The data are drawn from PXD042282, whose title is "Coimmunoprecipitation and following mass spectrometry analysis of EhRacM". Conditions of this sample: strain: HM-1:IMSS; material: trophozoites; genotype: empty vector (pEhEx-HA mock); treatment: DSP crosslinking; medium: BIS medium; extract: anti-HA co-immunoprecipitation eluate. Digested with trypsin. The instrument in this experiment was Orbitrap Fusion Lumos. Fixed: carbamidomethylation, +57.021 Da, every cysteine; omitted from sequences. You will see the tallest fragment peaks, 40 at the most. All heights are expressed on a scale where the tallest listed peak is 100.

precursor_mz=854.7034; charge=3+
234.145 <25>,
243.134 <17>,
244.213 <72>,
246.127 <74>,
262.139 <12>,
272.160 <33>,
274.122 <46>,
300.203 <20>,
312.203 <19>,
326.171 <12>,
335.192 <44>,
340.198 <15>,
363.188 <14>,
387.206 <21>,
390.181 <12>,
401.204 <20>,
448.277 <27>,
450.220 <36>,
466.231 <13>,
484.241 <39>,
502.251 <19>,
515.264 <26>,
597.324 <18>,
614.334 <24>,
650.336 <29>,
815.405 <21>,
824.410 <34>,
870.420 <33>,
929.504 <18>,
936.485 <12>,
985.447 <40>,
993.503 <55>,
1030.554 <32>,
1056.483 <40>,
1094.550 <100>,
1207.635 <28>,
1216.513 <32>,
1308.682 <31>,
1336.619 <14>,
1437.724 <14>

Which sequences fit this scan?
#1 CILQVENSCNQCADGYSLSTDK: high

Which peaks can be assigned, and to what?
246.127 (a2), 262.139 (y2), 274.122 (b2), 363.188 (y3), 387.206 (b3), 450.220 (y4), 515.264 (b4), 614.334 (b5), 650.336 (y6), 870.420 (y8), 985.447 (y9), 1056.483 (y10), 1216.513 (y11)
Another precursor seems to contribute: SAIETITGNM[+15.9949]NIITSK/2 at m/z 854.94, with 234.145 (y2), 272.160 (b3), 335.192 (y3), 401.204 (b4), 448.277 (y4), 502.251 (b5), 936.485 (y8), 993.503 (y9), 1094.550 (y10), 1207.635 (y11), 1308.682 (y12), 1437.724 (y13)